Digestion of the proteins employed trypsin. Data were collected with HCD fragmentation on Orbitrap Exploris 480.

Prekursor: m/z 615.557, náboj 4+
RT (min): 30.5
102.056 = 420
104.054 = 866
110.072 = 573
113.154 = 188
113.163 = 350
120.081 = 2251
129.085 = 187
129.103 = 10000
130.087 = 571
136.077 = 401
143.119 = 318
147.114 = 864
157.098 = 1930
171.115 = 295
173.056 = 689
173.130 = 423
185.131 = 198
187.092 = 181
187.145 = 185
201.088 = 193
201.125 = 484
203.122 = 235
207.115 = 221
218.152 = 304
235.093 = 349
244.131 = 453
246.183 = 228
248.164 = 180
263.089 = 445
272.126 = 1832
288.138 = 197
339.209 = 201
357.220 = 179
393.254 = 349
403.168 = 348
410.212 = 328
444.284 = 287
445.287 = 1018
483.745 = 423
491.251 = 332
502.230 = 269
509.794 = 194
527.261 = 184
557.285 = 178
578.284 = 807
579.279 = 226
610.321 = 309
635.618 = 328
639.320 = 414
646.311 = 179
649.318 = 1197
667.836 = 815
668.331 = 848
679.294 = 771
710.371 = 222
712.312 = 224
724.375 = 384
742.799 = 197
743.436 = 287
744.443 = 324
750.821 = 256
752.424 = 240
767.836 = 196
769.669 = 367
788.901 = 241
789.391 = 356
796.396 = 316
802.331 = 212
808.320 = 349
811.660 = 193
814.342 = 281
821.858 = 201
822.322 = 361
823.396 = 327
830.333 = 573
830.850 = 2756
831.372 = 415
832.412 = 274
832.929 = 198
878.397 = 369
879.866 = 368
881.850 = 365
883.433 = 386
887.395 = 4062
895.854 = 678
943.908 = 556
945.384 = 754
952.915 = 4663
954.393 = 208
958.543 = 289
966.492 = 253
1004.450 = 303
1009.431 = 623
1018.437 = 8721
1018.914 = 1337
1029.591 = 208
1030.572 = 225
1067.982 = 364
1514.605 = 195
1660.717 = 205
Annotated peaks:
ion	m/z
y1-H2O	129.103
imm F	120.081
y7	649.318
imm M	104.054
y1	147.114
b12^2+	667.836
y6	578.284
y1-NH3	130.087
y2-NH3	201.125
imm E	102.056
b11^2+	639.320
y9	883.433
b13^2+	724.375
y5	491.251
b15-H2O^2+	823.396
y8	796.396
y2	218.152
b15^2+	832.412
b14^2+	788.901
Interpretation: KRAEFVASQMEGIESFASSADAK, probability 0.90
Molecular formula: C105H167N29O37S
Monoisotopic mass: 2458.1798 Da
Explained intensity: 30%
Bonds covered: 10 of 22
Precursor neutral mass: 2458.199 Da